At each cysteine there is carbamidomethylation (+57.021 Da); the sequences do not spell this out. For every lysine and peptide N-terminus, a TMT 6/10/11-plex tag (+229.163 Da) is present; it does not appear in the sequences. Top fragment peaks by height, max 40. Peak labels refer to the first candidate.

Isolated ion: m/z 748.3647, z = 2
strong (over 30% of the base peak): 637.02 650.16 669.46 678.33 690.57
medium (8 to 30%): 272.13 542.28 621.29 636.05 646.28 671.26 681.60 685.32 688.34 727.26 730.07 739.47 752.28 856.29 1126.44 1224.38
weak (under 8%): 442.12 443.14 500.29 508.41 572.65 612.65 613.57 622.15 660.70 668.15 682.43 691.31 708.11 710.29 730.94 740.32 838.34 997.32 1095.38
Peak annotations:
* 272.13 = y2+
* 542.28 = b2+
* 671.26 = b3+
* 838.34 = b4+
* 1095.38 = b6+
* 1224.38 = b7+
* 727.26 = y6-H3PO4+
* 856.29 = y7-H3PO4+
* 740.32 = b4-H3PO4+
* 997.32 = b6-H3PO4+
* 1126.44 = b7-H3PO4+
* 739.47 = precursor-H2O++
Sequences that fit:
* RRES[+79.9663]QEEPR (0.99)
Mods: phosphorylation on S4
Elemental formula: C54[13C]4H100N20[15N]O23P
Monoisotopic mass: 1494.7143 Da
Cleavages seen: 5 of 8
Observed mass: 1494.715 Da
Residues whose order the peaks leave open: R1-R2, Q5-E6, P8-R9

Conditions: Derived from Homo sapiens. Recorded for this sample: material: liver biopsy; clinical group: chronic hepatitis C virus infection; treatment: before and after direct-acting antiviral therapy mixed in TMT plex. Data were collected on Orbitrap Fusion. Fragment m/z values are accurate only to about 0.5.